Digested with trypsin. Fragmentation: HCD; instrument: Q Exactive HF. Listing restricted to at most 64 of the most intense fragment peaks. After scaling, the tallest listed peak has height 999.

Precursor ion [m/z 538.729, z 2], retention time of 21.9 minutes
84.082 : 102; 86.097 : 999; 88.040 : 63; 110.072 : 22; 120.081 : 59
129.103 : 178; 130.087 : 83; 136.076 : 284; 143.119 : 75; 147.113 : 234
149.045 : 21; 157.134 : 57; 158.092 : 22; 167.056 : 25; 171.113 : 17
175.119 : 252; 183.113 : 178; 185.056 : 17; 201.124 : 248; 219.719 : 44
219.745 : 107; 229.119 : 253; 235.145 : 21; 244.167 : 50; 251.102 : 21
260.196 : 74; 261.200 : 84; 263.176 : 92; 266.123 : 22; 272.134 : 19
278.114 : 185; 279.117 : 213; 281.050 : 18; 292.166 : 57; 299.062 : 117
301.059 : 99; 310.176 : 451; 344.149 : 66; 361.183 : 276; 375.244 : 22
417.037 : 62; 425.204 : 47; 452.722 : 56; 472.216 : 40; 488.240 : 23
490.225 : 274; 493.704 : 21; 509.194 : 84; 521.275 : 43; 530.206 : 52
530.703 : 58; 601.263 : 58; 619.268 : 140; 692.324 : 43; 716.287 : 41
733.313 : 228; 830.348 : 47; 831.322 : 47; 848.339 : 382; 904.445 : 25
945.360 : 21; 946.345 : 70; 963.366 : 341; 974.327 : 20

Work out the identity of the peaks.
immonium L/I (86.097), immonium D (88.040), y1-NH3 (158.092), y1 (175.119), a2 (201.124), b2 (229.119), b3 (344.149), y3 (361.183), y4-H2O (472.216), y4 (490.225), y5-H2O (601.263), y5 (619.268), y6 (733.313), y7 (848.339), y8-H2O (945.360), y8-NH3 (946.345), y8 (963.366)

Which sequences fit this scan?
LDDNEEGER - confident

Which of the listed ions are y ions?
y1, y3, y4, y5, y6, y7 and y8.

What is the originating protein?
Limpet, isoform K (Lmpt, Q7KUQ6), residues 1806 to 1814 (other genes whose proteins hold it: 1).

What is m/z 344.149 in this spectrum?
The ion b3 accounts for m/z 344.149: the first 3 residues (LDD), charge 1+.

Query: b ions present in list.
b2 and b3.